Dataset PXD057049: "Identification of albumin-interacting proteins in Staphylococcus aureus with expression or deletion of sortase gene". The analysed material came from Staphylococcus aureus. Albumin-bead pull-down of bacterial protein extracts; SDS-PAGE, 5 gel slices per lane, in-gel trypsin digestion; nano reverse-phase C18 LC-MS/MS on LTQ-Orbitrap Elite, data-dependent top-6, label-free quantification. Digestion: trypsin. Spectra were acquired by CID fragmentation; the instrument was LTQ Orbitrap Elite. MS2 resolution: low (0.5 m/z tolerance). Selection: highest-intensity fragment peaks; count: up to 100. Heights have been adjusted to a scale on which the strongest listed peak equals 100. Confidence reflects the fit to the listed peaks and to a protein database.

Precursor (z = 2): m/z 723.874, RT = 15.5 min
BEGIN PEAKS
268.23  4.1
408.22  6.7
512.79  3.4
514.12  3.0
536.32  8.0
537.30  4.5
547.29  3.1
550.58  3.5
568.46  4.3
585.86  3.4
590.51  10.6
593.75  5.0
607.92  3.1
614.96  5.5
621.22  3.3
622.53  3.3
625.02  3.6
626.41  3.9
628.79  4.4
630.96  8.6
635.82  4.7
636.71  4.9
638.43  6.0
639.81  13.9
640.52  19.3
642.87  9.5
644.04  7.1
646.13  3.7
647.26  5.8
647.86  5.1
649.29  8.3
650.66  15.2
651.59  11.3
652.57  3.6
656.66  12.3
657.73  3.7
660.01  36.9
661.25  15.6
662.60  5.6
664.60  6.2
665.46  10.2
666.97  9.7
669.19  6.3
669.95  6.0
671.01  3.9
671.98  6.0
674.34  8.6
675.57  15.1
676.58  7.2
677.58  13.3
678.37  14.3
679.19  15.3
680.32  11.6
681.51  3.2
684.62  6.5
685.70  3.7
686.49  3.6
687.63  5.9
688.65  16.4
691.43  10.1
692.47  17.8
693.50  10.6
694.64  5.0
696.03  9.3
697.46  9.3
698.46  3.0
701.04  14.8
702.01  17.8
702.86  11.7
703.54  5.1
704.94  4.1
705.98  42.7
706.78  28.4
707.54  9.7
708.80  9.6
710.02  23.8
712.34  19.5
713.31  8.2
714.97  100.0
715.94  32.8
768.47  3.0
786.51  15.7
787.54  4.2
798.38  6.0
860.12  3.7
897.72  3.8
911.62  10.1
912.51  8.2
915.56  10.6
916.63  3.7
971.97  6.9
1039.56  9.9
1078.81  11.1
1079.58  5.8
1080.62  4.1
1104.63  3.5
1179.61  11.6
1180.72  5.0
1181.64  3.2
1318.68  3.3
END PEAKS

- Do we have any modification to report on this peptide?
  Yes, the following: carbamidomethylation on C11.

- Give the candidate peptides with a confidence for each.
  - PAVTYEHIKTC(+57.02)K, probability 99%

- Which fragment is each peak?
  * 268.23 = b3
* 408.22 = y3
* 536.32 = y4
* 590.51 = y9^2+
* 639.81 = y10^2+
* 649.29 = y5
* 675.57 = y11^2+
* 714.97 = precursor-H2O^2+
* 768.47 = y6-H2O
* 786.51 = y6
* 787.54 = y6 M+1
* 798.38 = b7
* 911.62 = b8
* 915.56 = y7
* 916.63 = y7 M+1
* 1039.56 = b9
* 1179.61 = y9
* 1180.72 = y9 M+1

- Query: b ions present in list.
  b3, b7, b8 and b9.

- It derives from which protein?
  Queuine tRNA-ribosyltransferase (tgt, P66904), residues 2 to 13.

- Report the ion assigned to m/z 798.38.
  The m/z 798.38 peak is b7, meaning the first 7 residues (PAVTYEH), charge 1+.